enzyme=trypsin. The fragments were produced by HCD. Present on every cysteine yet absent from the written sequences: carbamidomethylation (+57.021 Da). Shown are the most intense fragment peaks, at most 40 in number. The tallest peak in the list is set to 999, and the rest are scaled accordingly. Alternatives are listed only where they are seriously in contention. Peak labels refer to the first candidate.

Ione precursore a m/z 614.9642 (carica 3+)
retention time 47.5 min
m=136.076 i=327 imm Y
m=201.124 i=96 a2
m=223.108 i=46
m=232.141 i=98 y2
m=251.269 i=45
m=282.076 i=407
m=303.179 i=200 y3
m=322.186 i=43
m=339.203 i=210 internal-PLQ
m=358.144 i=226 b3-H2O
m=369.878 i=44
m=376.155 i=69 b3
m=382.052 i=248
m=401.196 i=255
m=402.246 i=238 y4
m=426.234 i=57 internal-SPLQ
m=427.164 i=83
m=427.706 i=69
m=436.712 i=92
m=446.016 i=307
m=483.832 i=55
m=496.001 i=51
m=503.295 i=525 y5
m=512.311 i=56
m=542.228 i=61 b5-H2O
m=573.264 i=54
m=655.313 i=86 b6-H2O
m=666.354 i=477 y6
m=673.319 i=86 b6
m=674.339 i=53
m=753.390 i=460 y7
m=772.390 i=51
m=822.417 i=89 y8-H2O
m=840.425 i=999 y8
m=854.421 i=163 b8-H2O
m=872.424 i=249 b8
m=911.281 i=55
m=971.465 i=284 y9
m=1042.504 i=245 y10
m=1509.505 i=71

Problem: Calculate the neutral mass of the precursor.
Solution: (m/z − 1.00728) × 3 = 1841.871 Da.

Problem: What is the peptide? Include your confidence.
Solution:
- EVM[+15.9949]SPLQAMSSYTVAGR | 99%

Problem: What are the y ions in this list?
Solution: y2, y3, y4, y5, y6, y7, y8, y9 and y10.

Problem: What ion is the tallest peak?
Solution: Ion y8 is the peak at m/z 840.425: the last 8 residues (SSYTVAGR), charge 1+.

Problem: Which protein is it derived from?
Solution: Neurolysin, mitochondrial (NLN, Q9BYT8), residues 29 to 45.

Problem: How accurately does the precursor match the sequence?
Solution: Calc. m/z 614.9623, error +3.0 ppm.